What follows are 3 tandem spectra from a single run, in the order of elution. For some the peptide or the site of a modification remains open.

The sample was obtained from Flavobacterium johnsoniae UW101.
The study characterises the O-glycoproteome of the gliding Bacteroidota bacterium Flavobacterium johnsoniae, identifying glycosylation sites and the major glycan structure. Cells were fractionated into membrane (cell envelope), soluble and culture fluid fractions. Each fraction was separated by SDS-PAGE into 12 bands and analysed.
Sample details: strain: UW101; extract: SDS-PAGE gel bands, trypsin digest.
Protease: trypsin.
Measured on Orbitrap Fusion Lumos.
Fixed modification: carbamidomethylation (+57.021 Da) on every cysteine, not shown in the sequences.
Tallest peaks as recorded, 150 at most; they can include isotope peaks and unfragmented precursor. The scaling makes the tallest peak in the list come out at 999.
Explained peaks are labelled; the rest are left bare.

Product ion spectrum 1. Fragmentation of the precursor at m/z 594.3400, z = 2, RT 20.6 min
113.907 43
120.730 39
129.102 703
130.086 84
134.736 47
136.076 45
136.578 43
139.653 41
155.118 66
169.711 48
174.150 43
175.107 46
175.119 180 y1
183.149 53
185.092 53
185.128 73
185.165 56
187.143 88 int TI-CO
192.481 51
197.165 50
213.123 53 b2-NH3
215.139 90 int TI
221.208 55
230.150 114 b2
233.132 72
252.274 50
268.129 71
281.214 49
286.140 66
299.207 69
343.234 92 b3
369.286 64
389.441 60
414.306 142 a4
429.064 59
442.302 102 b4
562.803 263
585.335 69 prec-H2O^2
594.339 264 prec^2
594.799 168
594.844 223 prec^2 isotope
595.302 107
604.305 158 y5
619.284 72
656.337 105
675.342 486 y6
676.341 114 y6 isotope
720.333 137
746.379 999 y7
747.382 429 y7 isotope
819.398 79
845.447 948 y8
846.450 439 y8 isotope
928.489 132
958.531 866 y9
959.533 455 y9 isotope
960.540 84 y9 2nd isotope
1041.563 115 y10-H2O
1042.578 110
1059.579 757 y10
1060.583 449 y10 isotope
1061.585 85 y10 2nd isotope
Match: KTIVAANAE(+14.02)TR
Certainty: 0.85
Not ruled out: -

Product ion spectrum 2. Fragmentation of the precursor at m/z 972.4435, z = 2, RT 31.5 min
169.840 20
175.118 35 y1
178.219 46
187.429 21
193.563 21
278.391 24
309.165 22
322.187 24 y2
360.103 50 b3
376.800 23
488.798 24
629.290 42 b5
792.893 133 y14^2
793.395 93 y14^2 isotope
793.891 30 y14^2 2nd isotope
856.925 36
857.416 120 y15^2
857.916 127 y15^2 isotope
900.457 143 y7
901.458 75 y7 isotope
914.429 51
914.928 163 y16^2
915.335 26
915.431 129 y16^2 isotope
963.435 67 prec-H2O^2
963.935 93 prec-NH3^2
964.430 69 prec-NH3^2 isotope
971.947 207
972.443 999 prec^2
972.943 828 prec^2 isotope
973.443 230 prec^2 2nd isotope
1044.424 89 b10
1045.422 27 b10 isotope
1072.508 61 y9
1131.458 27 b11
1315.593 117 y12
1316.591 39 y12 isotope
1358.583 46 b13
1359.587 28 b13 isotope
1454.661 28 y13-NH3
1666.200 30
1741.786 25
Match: DDEIRGGEGN(+0.98)SINYTFR
Certainty: 0.99
Not ruled out: -

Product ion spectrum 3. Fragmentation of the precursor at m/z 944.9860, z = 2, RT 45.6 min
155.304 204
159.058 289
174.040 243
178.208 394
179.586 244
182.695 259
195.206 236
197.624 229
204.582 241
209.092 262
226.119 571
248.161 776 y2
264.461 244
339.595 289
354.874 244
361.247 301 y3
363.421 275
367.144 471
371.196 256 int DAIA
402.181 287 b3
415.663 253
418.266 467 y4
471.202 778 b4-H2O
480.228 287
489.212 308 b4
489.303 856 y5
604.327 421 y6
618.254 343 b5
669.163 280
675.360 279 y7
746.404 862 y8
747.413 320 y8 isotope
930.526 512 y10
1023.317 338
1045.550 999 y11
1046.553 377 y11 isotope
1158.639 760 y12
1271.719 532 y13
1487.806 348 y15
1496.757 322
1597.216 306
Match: (+27.99)-MNKSELIDAIAADAGITK
Certainty: 0.80
Not ruled out: MNK(+27.99)SELIDAIAADAGITK, 0.05
The doubt is over which residue is modified.